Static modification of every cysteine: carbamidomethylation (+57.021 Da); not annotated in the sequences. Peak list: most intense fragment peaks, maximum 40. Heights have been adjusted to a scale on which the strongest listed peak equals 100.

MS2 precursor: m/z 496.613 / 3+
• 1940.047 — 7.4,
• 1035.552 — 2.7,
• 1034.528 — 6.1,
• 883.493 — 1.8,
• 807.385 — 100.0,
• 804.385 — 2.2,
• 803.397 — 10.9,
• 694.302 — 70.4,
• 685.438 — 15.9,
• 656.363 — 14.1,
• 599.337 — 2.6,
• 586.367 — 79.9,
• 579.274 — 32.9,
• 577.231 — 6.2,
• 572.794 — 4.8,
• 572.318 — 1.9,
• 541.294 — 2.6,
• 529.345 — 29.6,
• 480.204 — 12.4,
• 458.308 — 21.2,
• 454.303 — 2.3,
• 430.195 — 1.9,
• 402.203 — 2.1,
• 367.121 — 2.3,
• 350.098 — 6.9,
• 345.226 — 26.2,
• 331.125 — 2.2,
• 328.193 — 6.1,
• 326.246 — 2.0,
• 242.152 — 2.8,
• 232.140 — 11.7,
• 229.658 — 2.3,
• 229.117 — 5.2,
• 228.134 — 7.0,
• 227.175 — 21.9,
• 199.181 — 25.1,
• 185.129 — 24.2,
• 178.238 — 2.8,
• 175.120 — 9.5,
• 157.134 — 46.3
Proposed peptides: {"LLVQSDM[+15.9949]VGAIIGR": 0.99}
Molecular formula: C64H114N18O20S
Calculated monoisotopic mass: 1486.8177 Da
Bond coverage: 11 of 13
Order not shown by the fragments: S5-D6
Matched peaks: y6 at 586.37, AI-CO internal at 157.13, y5 at 529.35, y3 at 345.23, a2 at 199.18, AI internal at 185.13, b2 at 227.18, y4 at 458.31, y7 at 685.44, b6 at 656.36, y2 at 232.14, b7 at 803.40, y1 at 175.12, VQ internal at 228.13, y3-NH3 at 328.19, y10 at 1034.53, y11-H2O++ at 572.79, GAI internal at 242.15, b4 at 454.30, y4++ at 229.66, QSD internal at 331.13, b3 at 326.25, VQSD internal at 430.20

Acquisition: The study's record names Spodoptera frugiperda and Trichoplusia ni. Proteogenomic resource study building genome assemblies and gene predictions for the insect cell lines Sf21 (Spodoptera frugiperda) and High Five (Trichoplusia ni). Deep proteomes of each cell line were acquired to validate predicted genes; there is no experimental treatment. Experimental condition: strain: High Five; material: cells; extract: tryptic peptides, high pH reversed-phase prefractionated; method: MaxQuant Andromeda peak list, HCD FTMS. Protease: trypsin. These are deconvoluted peaks, so an ion of higher charge, the precursor included, can appear at its 1+ m/z.